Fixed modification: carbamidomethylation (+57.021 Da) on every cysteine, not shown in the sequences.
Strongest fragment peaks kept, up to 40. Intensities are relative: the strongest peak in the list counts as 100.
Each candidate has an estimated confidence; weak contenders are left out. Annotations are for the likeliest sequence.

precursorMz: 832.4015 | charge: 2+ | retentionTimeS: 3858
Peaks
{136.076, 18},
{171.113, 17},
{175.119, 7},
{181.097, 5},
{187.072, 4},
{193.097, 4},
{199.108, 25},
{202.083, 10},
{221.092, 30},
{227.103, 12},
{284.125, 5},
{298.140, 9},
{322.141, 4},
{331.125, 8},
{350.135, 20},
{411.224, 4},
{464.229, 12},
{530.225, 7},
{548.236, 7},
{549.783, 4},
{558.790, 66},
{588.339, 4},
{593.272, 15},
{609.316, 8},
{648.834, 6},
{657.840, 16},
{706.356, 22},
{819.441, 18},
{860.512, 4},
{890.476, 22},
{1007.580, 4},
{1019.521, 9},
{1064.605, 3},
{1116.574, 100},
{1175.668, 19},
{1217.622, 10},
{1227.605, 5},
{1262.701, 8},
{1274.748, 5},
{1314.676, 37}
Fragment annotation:
- immonium Y, 136.076
- internal PT-CO, 171.113
- y1, 175.119
- internal PT-H2O, 181.097
- internal GE, 187.072
- a2, 193.097
- internal PT, 199.108
- b2, 221.092
- internal EP, 227.103
- internal GEP, 284.125
- internal PEA, 298.140
- a3, 322.141
- b3, 350.135
- internal PEAL, 411.224
- y4, 464.229
- b5-H2O, 530.225
- b5, 548.236
- y10-H2O^2, 549.783
- y10^2, 558.790
- y5, 593.272
- y11^2, 609.316
- y12-H2O^2, 648.834
- y12^2, 657.840
- y6, 706.356
- y7, 819.441
- y8, 890.476
- y9, 1019.521
- y10, 1116.574
- y11, 1217.622
- y12, 1314.676
Suggested sequence: YGEPTPEALLESAMR (prob. 99%)
Modifications: none
Mass error: -2.3 ppm
Cleavages seen: 11 of 14
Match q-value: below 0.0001
From protein: 4-hydroxy-3-methylbut-2-en-1-yl diphosphate synthase (flavodoxin) (ispG, Q7N706)
Measured neutral mass: 1662.788 Da
Stretches of unproven order: Y1-G2, S12-M14

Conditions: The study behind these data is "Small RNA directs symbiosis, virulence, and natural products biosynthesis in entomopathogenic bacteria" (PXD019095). Sample source (organism): Photorhabdus laumondii. The proteins underwent trypsin digestion. Spectra from Q Exactive.